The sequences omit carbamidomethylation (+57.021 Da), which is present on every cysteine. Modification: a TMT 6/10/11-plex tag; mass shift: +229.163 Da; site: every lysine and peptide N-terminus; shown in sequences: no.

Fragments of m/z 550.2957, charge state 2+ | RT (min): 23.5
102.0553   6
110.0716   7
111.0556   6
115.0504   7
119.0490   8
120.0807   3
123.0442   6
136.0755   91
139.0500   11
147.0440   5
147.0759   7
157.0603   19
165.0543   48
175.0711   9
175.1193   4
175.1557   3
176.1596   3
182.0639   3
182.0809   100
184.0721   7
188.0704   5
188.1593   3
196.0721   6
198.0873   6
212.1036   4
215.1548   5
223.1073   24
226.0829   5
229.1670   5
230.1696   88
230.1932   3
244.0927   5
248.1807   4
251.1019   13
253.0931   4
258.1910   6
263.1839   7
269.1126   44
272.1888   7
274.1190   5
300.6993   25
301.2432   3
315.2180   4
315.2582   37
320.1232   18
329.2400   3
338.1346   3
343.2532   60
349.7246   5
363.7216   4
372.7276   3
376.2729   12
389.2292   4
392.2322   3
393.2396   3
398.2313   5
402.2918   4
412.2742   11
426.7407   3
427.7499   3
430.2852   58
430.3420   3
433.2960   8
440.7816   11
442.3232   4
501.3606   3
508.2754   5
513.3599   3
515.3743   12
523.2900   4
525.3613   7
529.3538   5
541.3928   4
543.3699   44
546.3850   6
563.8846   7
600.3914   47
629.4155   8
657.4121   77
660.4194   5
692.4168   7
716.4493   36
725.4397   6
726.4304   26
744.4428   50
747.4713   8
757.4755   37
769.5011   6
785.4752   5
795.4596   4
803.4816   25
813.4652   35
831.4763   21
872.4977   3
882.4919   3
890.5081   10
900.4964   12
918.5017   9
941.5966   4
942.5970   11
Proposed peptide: ISLGGSSSY (very high, 99%)
Calculated mass: 1098.5760 Da
Precursor error: +0.8 ppm
Share of listed intensity explained: 67%
Cleavages seen: 8 of 8
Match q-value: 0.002
Peptide ends: one end was not made by the enzyme
Stretches of unproven order: none
Assignments: 115.0504 [GG internal], 136.0755 [immonium Y], 147.0759 [SS-CO internal], 157.0603 [SS-H2O internal], 175.0711 [SS internal], 182.0809 [y1], 230.1696 [tag ion], 251.1019 [y2-H2O], 269.1126 [y2], 315.2582 [a1], 338.1346 [y3-H2O], 343.2532 [b1], 402.2918 [a2], 412.2742 [b2-H2O], 430.2852 [b2], 515.3743 [a3], 525.3613 [b3-H2O], 543.3699 [b3], 600.3914 [b4], 629.4155 [a5], 657.4121 [b5], 716.4493 [a6], 726.4304 [b6-H2O], 744.4428 [b6], 803.4816 [a7], 813.4652 [b7-H2O], 831.4763 [b7], 890.5081 [a8], 900.4964 [b8-H2O], 918.5017 [b8]

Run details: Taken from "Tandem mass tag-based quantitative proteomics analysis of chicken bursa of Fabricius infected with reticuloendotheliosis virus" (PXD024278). The sample analysed here came from Gallus gallus. Sample details: strain: specific-pathogen-free chicken; material: bursa of Fabricius; fraction: 5. Enzymatic digestion was performed using trypsin. Instrument: Q Exactive Plus; fragmentation: HCD.